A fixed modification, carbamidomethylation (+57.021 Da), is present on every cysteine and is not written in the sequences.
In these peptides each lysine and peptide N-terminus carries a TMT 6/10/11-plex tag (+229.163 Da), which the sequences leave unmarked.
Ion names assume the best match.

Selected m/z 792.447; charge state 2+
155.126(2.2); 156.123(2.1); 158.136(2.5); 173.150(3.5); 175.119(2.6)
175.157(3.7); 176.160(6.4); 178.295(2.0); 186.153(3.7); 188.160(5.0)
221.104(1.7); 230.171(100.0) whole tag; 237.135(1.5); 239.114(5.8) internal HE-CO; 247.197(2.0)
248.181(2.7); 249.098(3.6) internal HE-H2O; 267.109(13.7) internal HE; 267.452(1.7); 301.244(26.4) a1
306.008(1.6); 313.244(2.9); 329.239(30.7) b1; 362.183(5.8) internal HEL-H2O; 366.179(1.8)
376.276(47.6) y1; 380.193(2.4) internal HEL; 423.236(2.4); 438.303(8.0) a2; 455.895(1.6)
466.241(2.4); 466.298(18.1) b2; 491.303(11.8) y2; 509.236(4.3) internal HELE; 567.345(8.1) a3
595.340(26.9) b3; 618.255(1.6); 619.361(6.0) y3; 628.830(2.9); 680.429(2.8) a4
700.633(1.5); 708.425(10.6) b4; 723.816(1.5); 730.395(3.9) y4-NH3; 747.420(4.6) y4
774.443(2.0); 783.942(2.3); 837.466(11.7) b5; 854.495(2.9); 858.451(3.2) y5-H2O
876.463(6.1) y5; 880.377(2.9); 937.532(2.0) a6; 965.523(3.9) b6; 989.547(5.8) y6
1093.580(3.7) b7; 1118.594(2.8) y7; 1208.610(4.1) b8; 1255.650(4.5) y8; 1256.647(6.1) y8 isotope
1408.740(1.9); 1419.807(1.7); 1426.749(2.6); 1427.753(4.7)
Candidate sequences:
1) VHELEQQN(deam)K, 99%
Mods: deamidation on N8 | Formula: C63[13C]8H116N16[15N]2O22 | Share of listed intensity explained: 82% | Bonds covered: 8 of 8 | Order taken from the database: none

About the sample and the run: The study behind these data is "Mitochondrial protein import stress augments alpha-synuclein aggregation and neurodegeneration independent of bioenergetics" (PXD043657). Sample source (organism): Mus musculus. Recorded for this sample: material: spinal cord, Triton X-100 insoluble fraction; extract: 0.5% Triton X-100 insoluble fraction. Enzyme: trypsin. The instrument in this experiment was Orbitrap Fusion Lumos.